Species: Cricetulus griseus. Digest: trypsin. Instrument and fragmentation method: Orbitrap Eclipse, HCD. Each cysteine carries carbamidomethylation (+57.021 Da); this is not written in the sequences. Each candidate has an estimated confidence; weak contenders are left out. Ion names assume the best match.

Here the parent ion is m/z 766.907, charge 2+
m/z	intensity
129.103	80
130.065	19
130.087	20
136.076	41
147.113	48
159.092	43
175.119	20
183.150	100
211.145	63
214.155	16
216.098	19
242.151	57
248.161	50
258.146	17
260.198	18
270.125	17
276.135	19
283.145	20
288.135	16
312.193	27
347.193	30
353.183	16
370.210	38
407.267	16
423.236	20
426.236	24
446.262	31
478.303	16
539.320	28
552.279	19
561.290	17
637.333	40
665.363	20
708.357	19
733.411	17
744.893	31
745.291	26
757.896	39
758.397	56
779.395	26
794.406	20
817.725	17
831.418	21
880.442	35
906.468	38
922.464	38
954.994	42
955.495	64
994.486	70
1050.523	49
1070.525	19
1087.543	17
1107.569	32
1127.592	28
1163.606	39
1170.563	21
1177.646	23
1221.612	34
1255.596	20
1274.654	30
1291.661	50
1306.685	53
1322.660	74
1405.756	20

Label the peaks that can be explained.
175.119 = y1, 423.236 = y3, 552.279 = y4, 665.363 = y5, 794.406 = y6, 922.464 = y7, 1050.523 = y8, 1163.606 = y9, 1291.661 = y10, 242.151 = b2, 370.210 = b3, 637.333 = y10-H2O^2, 353.183 = b3-NH3, 214.155 = a2, 758.397 = precursor-NH3^2

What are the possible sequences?
#1 LQQLQQELETFR, 99%

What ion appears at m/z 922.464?
The signal at m/z 922.464 corresponds to y7, namely the last 7 residues (QELETFR), charge 1+.

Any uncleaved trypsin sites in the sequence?
No.